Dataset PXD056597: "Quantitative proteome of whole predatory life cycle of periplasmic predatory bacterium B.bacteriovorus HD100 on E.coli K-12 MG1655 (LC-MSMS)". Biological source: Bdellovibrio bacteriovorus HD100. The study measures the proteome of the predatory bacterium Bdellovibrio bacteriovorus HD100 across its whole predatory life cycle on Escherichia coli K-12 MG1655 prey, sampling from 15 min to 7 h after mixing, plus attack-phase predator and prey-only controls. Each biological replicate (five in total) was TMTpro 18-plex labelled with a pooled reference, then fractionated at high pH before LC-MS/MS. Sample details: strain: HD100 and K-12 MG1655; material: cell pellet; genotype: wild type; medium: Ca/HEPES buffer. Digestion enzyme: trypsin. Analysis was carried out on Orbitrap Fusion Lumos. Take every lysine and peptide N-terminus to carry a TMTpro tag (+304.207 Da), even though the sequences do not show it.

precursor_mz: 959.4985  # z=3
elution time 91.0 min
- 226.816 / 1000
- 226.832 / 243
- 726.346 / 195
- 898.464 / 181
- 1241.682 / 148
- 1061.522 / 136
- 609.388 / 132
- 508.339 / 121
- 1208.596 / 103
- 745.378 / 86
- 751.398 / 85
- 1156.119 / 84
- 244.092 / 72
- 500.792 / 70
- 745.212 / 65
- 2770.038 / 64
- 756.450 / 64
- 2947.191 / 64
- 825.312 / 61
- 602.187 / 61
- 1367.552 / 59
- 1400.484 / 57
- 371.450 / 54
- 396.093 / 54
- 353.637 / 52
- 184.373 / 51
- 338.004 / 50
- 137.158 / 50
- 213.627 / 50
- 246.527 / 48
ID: ELGM[Oxidation]FYFNELAPGSPFFTGK, 0.90
Modifications: oxidation on M4
Chemical formula: C124[13C]14H200N24[15N]4O36S
Theoretical neutral mass: 2875.4752 Da
Precursor error: -0.5 ppm
Matched intensity: 29%
Bonds covered: 9 of 19
Protein match: Threonine--tRNA ligase (thrS, Q6MML0)
Explained peaks: 500.792 y6++, 508.339 y2, 609.388 y3, 751.398 b4, 756.450 y4, 898.464 b5, 1061.522 b6, 1208.596 b7, 1241.682 y9